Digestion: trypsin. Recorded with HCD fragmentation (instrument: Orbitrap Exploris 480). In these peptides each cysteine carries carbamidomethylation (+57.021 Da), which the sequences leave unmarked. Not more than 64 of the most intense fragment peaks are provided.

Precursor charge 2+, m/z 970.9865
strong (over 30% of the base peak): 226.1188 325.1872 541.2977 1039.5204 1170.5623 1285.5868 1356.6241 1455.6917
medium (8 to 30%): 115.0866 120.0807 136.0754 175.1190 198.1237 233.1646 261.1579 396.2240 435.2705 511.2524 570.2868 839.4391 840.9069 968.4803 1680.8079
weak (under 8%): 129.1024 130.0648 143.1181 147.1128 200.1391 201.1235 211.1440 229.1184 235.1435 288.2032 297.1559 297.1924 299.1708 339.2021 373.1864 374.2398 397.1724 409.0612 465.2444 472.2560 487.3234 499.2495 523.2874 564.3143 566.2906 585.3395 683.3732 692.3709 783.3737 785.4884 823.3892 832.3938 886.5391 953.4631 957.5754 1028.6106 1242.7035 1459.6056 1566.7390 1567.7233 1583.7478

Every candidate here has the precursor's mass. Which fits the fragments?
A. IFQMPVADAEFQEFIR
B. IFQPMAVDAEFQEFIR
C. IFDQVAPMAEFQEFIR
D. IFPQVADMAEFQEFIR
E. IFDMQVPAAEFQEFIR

Answer: D, IFPQVADMAEFQEFIR. For the b and y ions, the match counts are 11 for A, 12 for B, 12 for C, 17 for D and 11 for E.

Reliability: near certain
Explained peaks: 120.0807 is imm. F, 175.1190 is y1, 198.1237 is internal PQ-CO, 226.1188 is internal PQ, 233.1646 is a2, 261.1579 is b2, 288.2032 is y2, 299.1708 is internal QVA, 325.1872 is internal PQV, 373.1864 is internal FPQ, 396.2240 is internal PQVA, 435.2705 is y3, 472.2560 is internal FPQV, 511.2524 is internal PQVAD, 564.3143 is y4, 585.3395 is b5, 692.3709 is y5, 783.3737 is y13-H2O(2+), 832.3938 is y14-NH3(2+), 839.4391 is y6, 840.9069 is y14(2+), 968.4803 is y7, 1039.5204 is y8, 1170.5623 is y9, 1285.5868 is y10, 1356.6241 is y11, 1455.6917 is y12, 1566.7390 is y13-NH3, 1583.7478 is y13, 1680.8079 is y14